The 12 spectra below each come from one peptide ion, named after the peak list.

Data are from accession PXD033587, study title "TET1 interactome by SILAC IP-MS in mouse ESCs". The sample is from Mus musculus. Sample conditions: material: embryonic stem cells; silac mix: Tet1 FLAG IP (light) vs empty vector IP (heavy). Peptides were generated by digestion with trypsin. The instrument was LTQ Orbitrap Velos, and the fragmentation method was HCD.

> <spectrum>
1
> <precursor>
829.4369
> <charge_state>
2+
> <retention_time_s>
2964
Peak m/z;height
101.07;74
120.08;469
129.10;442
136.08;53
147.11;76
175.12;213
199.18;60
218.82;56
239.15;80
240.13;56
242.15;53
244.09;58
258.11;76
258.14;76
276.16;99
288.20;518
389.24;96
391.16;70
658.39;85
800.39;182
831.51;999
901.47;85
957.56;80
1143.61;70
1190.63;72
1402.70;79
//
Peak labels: 147.11: y1; 276.16: y2; 389.24: y3; 957.56: y8; 1143.61: y10; 800.39: b7; 129.10: y1-H2O; 258.14: y2-H2O; 239.15: b2-H2O; 240.13: b2-NH3; 101.07: imm. Q
Candidates, best first: {"KQEEADVIQEVLEK": "90%"}
Share of listed intensity explained: 31%
Order taken from the database: K1-E4, A5-D6, I8-V11

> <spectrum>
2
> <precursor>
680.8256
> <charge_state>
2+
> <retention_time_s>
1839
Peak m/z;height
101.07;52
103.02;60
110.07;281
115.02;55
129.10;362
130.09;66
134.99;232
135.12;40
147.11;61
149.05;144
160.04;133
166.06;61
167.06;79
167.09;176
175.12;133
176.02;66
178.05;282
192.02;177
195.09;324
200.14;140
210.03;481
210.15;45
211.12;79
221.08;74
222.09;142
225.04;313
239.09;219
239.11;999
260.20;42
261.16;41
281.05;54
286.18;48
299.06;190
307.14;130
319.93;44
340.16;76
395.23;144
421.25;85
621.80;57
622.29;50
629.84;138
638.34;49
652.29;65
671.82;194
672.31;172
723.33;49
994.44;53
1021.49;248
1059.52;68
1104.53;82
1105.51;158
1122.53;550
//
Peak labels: 147.11: y1; 307.14: y2; 1021.49: y8; 1122.53: y9; 239.11: b2; 340.16: b3; 129.10: y1-H2O; 130.09: y1-NH3; 1104.53: y9-H2O; 1105.51: y9-NH3; 211.12: a2; 671.82: precursor-H2O^2; 672.31: precursor-NH3^2; 101.07: imm. Q; 110.07: imm. H
Candidates, best first: {"THTGERPFQC[+57.0215]K": "90%"}
Share of listed intensity explained: 44%
Order taken from the database: T1-H2, G4-Q9

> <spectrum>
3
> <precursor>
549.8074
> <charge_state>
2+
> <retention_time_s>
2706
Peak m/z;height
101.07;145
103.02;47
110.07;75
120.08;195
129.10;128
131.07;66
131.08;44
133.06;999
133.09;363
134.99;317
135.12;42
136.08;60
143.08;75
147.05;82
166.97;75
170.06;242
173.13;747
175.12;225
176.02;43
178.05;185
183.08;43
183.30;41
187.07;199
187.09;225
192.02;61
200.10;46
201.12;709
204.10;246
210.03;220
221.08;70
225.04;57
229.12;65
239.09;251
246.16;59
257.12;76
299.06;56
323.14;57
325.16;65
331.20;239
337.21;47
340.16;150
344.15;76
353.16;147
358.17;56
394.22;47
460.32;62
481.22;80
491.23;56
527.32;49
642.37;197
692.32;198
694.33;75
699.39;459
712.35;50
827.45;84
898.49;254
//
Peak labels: 175.12: y1; 246.16: y2; 642.37: y5; 699.39: y6; 827.45: y7; 898.49: y8; 201.12: b2; 173.13: a2; 257.12: AQG internal; 101.07: imm. Q
Candidates, best first: {"SLAQGPWIAR": "99%"}
Share of listed intensity explained: 33%
Order taken from the database: S1-L2, P6-I8

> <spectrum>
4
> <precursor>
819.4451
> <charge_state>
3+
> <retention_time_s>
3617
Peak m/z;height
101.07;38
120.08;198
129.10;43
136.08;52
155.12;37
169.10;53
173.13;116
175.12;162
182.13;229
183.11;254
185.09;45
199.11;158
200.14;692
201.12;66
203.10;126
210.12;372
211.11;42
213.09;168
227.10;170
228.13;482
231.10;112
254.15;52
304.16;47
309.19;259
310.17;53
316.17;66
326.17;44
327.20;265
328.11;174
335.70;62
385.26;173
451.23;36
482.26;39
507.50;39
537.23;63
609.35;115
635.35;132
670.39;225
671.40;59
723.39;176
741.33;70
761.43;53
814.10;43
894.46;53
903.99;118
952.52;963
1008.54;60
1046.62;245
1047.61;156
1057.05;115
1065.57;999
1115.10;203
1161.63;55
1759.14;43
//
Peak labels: 175.12: y1; 385.26: y3; 670.39: y5; 335.70: y5^2; 761.43: y12^2; 903.99: y15^2; 952.52: y16^2; 1065.57: y18^2; 1115.10: y19^2; 228.13: b2; 327.20: b3; 1008.54: y17-NH3^2; 1057.05: y18-NH3^2; 210.12: b2-H2O; 211.11: b2-NH3; 309.19: b3-H2O; 310.17: b3-NH3; 101.07: a1; 200.14: a2; 173.13: VT-CO internal; 183.11: VT-H2O internal; 199.11: PE-CO internal; 201.12: VT internal; 227.10: PE internal; 254.15: PGV internal; 482.26: PGVEV internal; 120.08: imm. F; 136.08: imm. Y
Candidates, best first: {"QVVPEPGVEVTFYLLDREPLR": "90%"}
Share of listed intensity explained: 73%
Order taken from the database: Q1-V2, P4-E5, G7-E9, V10-D16, R17-E18, P19-L20

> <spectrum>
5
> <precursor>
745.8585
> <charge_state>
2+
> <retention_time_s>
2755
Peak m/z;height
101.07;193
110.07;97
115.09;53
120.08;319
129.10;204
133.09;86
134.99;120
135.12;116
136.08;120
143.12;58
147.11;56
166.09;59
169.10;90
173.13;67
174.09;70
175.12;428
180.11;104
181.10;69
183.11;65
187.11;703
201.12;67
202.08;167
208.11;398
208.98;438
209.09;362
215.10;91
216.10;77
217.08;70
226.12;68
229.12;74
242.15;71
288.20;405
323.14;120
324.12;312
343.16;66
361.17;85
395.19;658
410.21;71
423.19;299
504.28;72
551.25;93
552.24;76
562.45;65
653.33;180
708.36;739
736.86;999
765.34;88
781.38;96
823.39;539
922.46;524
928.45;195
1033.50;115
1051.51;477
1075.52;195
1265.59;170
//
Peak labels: 175.12: y1; 288.20: y2; 504.28: y4; 708.36: y6; 823.39: y7; 922.46: y8; 1051.51: y9; 1265.59: y11; 226.12: b2; 1033.50: y9-H2O; 208.11: b2-H2O; 209.09: b2-NH3; 323.14: b3-H2O; 324.12: b3-NH3; 423.19: b4-NH3; 551.25: b5-H2O; 552.24: b5-NH3; 765.34: b7-H2O; 101.07: a1; 736.86: precursor-H2O^2; 187.11: DV-CO internal; 201.12: VE-CO internal; 215.10: DV internal; 217.08: SE internal; 229.12: VE internal; 120.08: imm. F
Candidates, best first: {"QPDVEVDGFSELR": "99%"}
Share of listed intensity explained: 67%
Order taken from the database: Q1-P2, D3-V4, G8-F9, S10-E11

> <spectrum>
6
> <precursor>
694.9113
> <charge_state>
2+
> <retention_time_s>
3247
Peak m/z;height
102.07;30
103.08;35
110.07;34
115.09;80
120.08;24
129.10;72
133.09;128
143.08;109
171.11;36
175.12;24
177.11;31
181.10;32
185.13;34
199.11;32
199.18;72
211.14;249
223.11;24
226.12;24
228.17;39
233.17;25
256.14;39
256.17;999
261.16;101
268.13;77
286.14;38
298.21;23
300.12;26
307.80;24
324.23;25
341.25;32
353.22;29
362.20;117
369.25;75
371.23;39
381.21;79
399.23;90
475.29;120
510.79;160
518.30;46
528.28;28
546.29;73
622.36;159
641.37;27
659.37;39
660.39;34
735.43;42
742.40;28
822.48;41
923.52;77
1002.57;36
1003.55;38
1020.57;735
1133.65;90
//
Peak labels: 261.16: y2; 362.20: y3; 475.29: y4; 622.36: y5; 735.43: y6; 822.48: y7; 923.52: y8; 1020.57: y9; 510.79: y9^2; 1133.65: y10; 143.08: b2; 256.17: b3; 369.25: b4; 129.10: y1-H2O; 1002.57: y9-H2O; 1003.55: y9-NH3; 115.09: a2; 228.17: a3; 341.25: a4; 171.11: PT-CO internal; 181.10: PT-H2O internal; 185.13: AI internal; 199.11: PT internal; 211.14: LP internal; 268.13: PTS-H2O internal; 286.14: PTS internal; 298.21: AIL internal; 399.23: LPTS internal; 546.29: PTSIF internal; 659.37: PTSIFL internal; 120.08: imm. F
Candidates, best first: {"AAILPTSIFLTNK": "99%"}
Share of listed intensity explained: 82%
Order taken from the database: N12-K13

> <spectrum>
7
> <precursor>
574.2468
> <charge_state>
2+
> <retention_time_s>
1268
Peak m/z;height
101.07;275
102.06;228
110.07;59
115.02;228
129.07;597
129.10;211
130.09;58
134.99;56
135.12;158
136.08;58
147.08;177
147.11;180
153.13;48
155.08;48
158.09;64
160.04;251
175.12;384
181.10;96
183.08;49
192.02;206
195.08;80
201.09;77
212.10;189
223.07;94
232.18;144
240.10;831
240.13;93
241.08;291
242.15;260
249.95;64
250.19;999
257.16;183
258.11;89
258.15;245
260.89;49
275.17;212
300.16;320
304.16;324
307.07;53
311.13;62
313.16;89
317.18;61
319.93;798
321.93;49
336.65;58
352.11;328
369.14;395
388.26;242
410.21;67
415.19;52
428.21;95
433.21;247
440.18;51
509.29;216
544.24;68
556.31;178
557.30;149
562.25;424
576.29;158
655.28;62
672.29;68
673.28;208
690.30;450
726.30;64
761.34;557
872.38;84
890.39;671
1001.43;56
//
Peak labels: 175.12: y1; 304.16: y2; 433.21: y3; 562.25: y4; 690.30: y5; 761.34: y6; 890.39: y7; 258.11: b2; 158.09: y1-NH3; 415.19: y3-H2O; 544.24: y4-H2O; 672.29: y5-H2O; 673.28: y5-NH3; 336.65: y5-H2O^2; 872.38: y7-H2O; 1001.43: y8-NH3; 240.10: b2-H2O; 241.08: b2-NH3; 369.14: b3-H2O; 440.18: b4-H2O; 102.06: a1; 101.07: imm. Q
Candidates, best first: {"EQEAQEEER": "99%"}
Share of listed intensity explained: 42%
Order taken from the database: E1-Q2

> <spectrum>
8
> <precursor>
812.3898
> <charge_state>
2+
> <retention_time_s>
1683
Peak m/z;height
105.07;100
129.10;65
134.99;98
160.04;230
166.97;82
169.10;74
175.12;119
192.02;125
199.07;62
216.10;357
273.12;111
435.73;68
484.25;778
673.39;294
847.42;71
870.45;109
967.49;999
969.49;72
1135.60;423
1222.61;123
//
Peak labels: 175.12: y1; 870.45: y8; 435.73: y8^2; 967.49: y9; 484.25: y9^2; 1135.60: y11; 1222.61: y12; 216.10: b2; 273.12: b3; 199.07: b2-NH3; 169.10: PA internal
Candidates, best first: {"SQGESPAPPAEAAQQR": "90%"}
Share of listed intensity explained: 74%
Order taken from the database: S1-Q2, P6-A7, P9-Q15

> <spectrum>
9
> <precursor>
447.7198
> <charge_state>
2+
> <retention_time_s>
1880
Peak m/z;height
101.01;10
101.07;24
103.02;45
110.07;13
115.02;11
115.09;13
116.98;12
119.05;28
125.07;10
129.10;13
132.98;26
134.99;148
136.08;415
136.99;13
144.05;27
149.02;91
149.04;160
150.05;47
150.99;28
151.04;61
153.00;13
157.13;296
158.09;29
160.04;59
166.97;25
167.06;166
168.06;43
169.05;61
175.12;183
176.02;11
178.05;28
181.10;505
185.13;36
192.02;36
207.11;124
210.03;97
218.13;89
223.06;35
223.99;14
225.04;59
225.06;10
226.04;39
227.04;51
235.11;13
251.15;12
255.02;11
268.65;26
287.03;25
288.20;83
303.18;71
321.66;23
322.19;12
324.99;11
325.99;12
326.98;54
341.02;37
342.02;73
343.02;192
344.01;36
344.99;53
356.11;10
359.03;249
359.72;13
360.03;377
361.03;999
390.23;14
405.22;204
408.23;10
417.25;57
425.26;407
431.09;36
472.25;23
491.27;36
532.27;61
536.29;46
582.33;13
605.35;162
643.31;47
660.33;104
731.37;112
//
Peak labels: 175.12: y1; 288.20: y2; 417.25: y3; 532.27: y4; 660.33: y5; 731.37: y6; 235.11: b2; 158.09: y1-NH3; 643.31: y5-NH3; 321.66: y5-H2O^2; 207.11: a2; 101.07: imm. Q; 136.08: imm. Y
Candidates, best first: {"YAQDELR": "99%"}
Share of listed intensity explained: 18%
Order taken from the database: none

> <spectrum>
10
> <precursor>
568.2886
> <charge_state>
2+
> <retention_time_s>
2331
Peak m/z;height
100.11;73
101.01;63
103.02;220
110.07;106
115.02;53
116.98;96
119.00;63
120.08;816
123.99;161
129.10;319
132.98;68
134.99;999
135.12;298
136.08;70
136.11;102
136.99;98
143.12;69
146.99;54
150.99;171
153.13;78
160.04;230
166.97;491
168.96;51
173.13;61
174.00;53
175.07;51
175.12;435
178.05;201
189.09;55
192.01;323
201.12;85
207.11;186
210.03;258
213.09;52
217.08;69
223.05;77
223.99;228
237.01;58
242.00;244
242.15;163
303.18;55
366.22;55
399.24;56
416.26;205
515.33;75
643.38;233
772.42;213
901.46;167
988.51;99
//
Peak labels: 175.12: y1; 303.18: y2; 416.26: y3; 515.33: y4; 643.38: y5; 772.42: y6; 901.46: y7; 988.51: y8; 399.24: y3-NH3; 207.11: a2; 120.08: imm. F
Candidates, best first: {"FSEEQVLQR": "99%"}
Share of listed intensity explained: 30%
Order taken from the database: none

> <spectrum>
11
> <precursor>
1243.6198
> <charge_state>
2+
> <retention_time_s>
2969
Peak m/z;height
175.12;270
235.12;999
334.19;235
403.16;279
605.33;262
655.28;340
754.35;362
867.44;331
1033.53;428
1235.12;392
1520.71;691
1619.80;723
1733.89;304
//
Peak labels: 175.12: y1; 605.33: y5; 1520.71: y14; 1619.80: y15; 1033.53: y19^2; 655.28: b5; 754.35: b6; 867.44: b7; 403.16: b3-H2O; 1235.12: precursor-NH3^2; 235.12: PH internal; 334.19: PHV internal
Candidates, best first: {"EYQPHVIVSTTGPNPFNTLTDR": "90%"}
Share of listed intensity explained: 95%
Order taken from the database: E1-Q3, P4-H5, S9-N17, T18-D21

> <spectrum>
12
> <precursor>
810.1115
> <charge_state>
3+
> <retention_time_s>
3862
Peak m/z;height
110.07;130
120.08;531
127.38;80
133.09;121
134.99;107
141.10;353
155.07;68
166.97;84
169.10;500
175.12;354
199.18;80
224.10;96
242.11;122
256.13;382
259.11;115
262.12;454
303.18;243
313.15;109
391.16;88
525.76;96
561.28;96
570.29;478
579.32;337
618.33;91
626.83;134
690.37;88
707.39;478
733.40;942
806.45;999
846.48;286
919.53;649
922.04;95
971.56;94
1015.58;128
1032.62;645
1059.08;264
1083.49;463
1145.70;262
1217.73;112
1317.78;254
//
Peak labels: 175.12: y1; 303.18: y2; 579.32: y4; 707.39: y5; 806.45: y6; 919.53: y7; 1032.62: y8; 1145.70: y9; 1317.78: y11; 922.04: y16^2; 971.56: y17^2; 242.11: b3; 313.15: b4; 690.37: y5-NH3; 1015.58: y8-NH3; 224.10: b3-H2O; 141.10: PA-CO internal; 169.10: PA internal; 256.13: SPA internal; 110.07: imm. H
Candidates, best first: {"GSPASSVSTLSHTAILIVQYLQR": "99%"}
Share of listed intensity explained: 57%
Order taken from the database: G1-P3, S8-H12, T13-A14, Y20-L21